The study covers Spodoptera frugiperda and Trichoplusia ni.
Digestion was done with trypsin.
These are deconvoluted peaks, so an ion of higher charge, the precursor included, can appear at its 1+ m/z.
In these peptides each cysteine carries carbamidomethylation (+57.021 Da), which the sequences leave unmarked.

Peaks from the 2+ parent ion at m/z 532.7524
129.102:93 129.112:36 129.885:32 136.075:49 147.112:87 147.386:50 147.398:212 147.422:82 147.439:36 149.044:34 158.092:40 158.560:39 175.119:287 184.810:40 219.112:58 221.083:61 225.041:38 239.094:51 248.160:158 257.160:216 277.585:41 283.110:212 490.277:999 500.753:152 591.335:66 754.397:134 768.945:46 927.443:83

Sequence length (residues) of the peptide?
Residue count: 8.

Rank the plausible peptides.
M[Oxidation]YYTIETK
Estimated probability: 0.99
Could also be: n/a

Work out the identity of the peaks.
a2 283.110 | y2 248.160 | parent-CH4SO^2 500.753 | y6 754.397 | y1-H2O 129.102 | y1 147.112 | y5 591.335 | imm(Y) 136.075

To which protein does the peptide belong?
Kinetochore protein SPC25 (LOC113491983, A0A7E5V9R8, Trichoplusia ni), residues 125 to 132.

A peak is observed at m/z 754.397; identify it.
The identity of the m/z 754.397 peak is y6: the last 6 residues (YTIETK), charge 1+.

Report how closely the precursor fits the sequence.
The m/z calculates to 532.7521, so the error is +0.6 ppm.

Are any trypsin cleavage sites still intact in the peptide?
It has none.